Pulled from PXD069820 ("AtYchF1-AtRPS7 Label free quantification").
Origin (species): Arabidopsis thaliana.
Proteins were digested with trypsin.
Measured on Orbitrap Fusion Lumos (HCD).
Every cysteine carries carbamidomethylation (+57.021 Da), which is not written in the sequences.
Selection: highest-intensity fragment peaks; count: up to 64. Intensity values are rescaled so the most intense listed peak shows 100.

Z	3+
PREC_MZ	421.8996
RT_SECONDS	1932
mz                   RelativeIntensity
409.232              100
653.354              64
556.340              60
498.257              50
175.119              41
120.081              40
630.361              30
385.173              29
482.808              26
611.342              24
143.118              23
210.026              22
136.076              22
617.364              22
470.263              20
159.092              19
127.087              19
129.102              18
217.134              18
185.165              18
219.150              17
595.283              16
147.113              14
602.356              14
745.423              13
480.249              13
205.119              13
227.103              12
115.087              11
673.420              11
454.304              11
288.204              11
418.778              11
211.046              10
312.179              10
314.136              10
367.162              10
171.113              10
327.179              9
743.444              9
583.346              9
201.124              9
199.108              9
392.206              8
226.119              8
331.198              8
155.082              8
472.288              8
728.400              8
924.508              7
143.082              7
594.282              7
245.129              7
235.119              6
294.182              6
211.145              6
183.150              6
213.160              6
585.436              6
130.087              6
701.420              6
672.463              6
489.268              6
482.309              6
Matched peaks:
m/z 409.232: y3
m/z 653.354: y5
m/z 498.257: b5
m/z 175.119: y1
m/z 120.081: imm F
m/z 385.173: int. PESA
m/z 611.342: b6
m/z 470.263: a5
m/z 480.249: b5-H2O
m/z 205.119: y3^2
m/z 312.179: y2
m/z 314.136: int. PES
m/z 327.179: y5^2
m/z 583.346: a6
m/z 392.206: y3-NH3
m/z 924.508: y8
m/z 211.145: b2
m/z 183.150: a2
Peptide call: IPESAIPFPHR [99%]
Monoisotopic mass: 1262.6772 Da; Mass error: -0.1 ppm; Precursor neutral mass: 1262.677 Da